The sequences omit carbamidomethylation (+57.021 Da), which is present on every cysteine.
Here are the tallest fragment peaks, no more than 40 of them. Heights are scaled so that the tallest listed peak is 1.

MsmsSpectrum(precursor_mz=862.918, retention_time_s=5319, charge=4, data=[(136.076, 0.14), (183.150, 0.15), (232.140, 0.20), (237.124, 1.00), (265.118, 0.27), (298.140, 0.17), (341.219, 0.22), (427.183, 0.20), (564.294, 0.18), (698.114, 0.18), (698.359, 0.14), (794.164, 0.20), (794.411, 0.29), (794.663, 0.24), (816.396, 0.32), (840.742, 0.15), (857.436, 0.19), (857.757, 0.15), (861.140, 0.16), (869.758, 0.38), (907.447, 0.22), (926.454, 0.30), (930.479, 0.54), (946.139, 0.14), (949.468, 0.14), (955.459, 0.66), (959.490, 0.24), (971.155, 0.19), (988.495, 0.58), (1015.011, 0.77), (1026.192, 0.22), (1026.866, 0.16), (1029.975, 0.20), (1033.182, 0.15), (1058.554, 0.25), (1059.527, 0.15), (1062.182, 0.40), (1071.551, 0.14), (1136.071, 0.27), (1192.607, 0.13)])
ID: TYSWDNAQVILVGNKCDLEDERVVPAEDGR - 90%
Modified residues: only the fixed ones
Monoisotopic mass: 3447.6365 Da
Share of listed intensity explained: 36%
Cleavages seen: 9 of 29
Protein match: Ras-related protein Rab-3D (Rab3d, P35276)
Residues: 122-151
Organism: Mus musculus
Order not shown by the fragments: T1-Y2, D5-V9, L11-V12, G13-D20, E21-R22, V23-D28, G29-R30
Fragment ions: 136.076 [immonium Y], 232.140 [y2], 237.124 [a2], 265.118 [b2], 298.140 [int(PAE)], 341.219 [int(QVI)], 564.294 [y10^2], 869.758 [b22^3], 971.155 [y26^3], 1029.975 [y18^2], 1033.182 [y27^3], 1062.182 [y28^3], 1136.071 [y20^2], 1192.607 [y21^2]

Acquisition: Species: Mus musculus. Experimental condition: genotype: wild type; health: healthy. Enzyme: trypsin. Run on Q Exactive HF-X, fragmented with HCD.